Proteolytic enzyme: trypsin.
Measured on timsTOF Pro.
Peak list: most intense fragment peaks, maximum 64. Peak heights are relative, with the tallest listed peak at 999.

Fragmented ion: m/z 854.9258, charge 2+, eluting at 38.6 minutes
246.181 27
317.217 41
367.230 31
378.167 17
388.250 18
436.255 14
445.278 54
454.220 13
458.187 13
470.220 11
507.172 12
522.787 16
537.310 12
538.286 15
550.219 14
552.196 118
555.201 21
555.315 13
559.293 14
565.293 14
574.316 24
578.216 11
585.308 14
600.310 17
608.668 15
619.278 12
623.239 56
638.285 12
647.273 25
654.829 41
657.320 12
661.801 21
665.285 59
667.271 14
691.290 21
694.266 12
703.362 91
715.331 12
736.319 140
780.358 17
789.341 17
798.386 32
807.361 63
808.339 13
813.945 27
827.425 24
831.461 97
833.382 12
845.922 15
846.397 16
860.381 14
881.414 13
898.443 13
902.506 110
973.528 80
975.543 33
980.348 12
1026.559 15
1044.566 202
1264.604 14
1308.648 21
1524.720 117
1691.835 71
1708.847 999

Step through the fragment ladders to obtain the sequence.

The neutral mass is 1707.837 Da for the 2+ precursor at m/z 854.9258.

y series, C-terminal residue first, counted from water plus a proton (19.018):
y2 246.181: +227.163 = possibly K + V
y3 317.217: +71.036 = A
y4 388.250: +71.033 = A
y5 445.278: +57.028 = G
y6 574.316: +129.038 = E
y7 703.362: +129.046 = E
y8 831.461: +128.099 = K
y9 902.506: +71.045 = A
y10 973.528: +71.022 = A
y11 1044.566: +71.038 = A
y ion 1308.648: +264.082 = a gap of unknown composition
y ion 1524.720: +216.072 = possibly D + T, or E + S
From the last y ion to the intact peptide (MH+): 184.12 = possibly A + L/I

b series (read from the N-terminus; start 1.007, a proton):
b ion 552.196: +551.189 = a gap of unknown composition
b ion 665.285: +113.089 = L/I
b ion 736.319: +71.034 = A
b ion 807.361: +71.042 = A

Between the cleavages of b 552.196 and y 1308.648, by the precursor mass: 150.99 = C(+47.98)

Partial sequence: <184.12><216.072>C(triox)LAAAKEEGAA<227.163>. L stands for leucine or isoleucine, which have the same mass.

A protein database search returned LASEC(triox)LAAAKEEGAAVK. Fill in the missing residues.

184.12 Da is LA, whose residues add up to 184.121.
216.072 Da is SE, whose residues add up to 216.075.
227.163 Da is VK, whose residues add up to 227.163.
Its calculated mass is 1707.835 Da, and the precursor gives 1707.837.

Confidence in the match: 0.90
Fragment ions: y2 246.18 | y3 317.22 | y4 388.25 | y5 445.28 | y6 574.32 | y7 703.36 | y8 831.46 | y9 902.51 | y10 973.53 | y11 1044.57 | y11^2 522.79 | y13 1308.65 | y13^2 654.83 | y15 1524.72 | y16^2 798.39 | b5 552.20 | b6 665.29 | b7 736.32 | b8 807.36 | y11-H2O 1026.56 | b6-H2O 647.27 | b8-H2O 789.34 | b9-H2O 860.38 | precursor-H2O^2 845.92 | precursor-NH3^2 846.40 | precursor 1708.85